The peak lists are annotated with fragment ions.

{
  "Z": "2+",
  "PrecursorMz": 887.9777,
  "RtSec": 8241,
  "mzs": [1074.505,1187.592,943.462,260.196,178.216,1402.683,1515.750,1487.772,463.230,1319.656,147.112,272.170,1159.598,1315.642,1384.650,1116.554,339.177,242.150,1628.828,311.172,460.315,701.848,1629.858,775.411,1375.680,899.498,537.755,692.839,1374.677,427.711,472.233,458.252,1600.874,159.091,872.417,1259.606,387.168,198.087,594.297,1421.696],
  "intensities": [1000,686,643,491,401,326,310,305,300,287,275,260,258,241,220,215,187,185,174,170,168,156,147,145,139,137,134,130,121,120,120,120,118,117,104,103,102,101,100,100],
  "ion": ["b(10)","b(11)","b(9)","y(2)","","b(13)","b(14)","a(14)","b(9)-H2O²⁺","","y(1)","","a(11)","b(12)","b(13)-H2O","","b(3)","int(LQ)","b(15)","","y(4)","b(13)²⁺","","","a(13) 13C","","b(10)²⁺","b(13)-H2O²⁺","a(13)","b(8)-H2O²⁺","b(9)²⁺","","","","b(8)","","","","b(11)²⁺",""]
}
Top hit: [Gln->pyro-Glu]-QARPTYATAMLQSLLK 99%
Modified residues: cyclisation to pyroglutamate on the N-terminus | Molecular formula: C79H131N21O23S | Calculated mass: 1773.9447 Da | Matched intensity: 73% | Bonds covered: 9 of 15 | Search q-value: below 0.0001 | Protein: Unconventional myosin-VI (MYO6, Q9UM54) | Neutral mass: 1773.941 Da | Order not shown by the fragments: Q1-R3, P4-T8

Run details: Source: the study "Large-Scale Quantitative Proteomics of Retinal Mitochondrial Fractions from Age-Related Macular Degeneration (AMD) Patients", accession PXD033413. Species of origin: Homo sapiens. Proteins were cut into peptides with trypsin. MS used: Orbitrap Fusion Lumos.